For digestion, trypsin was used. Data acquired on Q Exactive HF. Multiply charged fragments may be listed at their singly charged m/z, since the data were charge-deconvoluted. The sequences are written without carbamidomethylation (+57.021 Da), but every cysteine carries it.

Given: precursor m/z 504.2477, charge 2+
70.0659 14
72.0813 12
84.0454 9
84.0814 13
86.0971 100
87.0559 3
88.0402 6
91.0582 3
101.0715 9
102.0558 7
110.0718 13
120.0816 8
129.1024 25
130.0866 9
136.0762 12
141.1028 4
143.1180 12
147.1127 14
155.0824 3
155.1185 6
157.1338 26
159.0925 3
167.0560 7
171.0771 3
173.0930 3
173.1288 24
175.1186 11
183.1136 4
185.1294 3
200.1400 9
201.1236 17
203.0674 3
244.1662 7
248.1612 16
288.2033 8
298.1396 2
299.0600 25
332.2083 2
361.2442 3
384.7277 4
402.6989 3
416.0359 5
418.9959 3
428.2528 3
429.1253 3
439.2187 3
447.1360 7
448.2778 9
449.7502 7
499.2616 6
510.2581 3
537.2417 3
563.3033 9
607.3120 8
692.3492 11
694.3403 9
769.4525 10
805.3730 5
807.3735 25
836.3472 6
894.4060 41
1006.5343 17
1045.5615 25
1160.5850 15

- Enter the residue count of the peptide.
  9 amino acid residues.

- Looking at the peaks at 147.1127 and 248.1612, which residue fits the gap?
  gap=101.0485; residue=threonine (T); residue mass=101.0477

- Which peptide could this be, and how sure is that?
  LSDEDSLTK
ID confidence: 99%

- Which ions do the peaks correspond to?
  147.1127,y_1+
248.1612,y_2+
361.2442,y_3+
448.2778,y_4+
563.3033,y_5+
692.3492,y_6+
807.3735,y_7+
894.4060,y_8+
201.1236,b_2+
129.1024,y_1-H2O+
130.0866,y_1-NH3+
183.1136,b_2-H2O+
298.1396,b_3-H2O+
173.1288,a_2+
203.0674,int. SD
447.1360,int. SDED
84.0454,imm(E-H2O)
84.0814,imm(K-NH3)
86.0971,imm(L/I)
88.0402,imm(D)
102.0558,imm(E)

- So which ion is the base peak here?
  mz=86.0971; ion=imm(L/I); description=the immonium ion of leucine or isoleucine

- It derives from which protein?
  Importin N-terminal domain-containing protein (VDGE_05382, A0A444RU04), residues 930 to 938; the same sequence is also encoded elsewhere (other genes: 1).